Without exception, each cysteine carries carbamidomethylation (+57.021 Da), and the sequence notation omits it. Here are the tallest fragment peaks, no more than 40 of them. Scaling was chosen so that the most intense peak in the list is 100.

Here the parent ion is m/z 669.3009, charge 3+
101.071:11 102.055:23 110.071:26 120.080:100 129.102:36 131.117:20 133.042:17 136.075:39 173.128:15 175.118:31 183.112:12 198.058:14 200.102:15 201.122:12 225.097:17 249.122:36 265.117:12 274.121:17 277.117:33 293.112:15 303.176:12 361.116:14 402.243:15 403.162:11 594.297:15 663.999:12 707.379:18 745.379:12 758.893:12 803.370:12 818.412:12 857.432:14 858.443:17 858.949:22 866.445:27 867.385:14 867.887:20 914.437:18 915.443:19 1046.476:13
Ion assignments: 175.12 = y1, 110.07 = imm H, 102.06 = imm E, 915.44 = y8 M+1, 914.44 = y8, 274.12 = b2, 133.04 = imm C(cam), 303.18 = y2, 403.16 = b3, 101.07 = imm Q
Potential peptides:
#1 ICEAIDCVMSTAQSHQR (confidence 0.90)
Molecular formula: C79H132N26O29S3
Theoretical neutral mass: 2004.8816 Da
Precursor mass error: -0.3 ppm
Bond coverage: 5 of 16
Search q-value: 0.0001

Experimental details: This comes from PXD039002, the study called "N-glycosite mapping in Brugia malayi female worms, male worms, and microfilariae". Source organism: Brugia malayi. Recorded for this sample: material: whole worms; time: adult male; treatment: PNGase F deglycosylation in 18O water; extract: total tryptic peptides (no enrichment). The protease used was trypsin. The instrument was Q Exactive.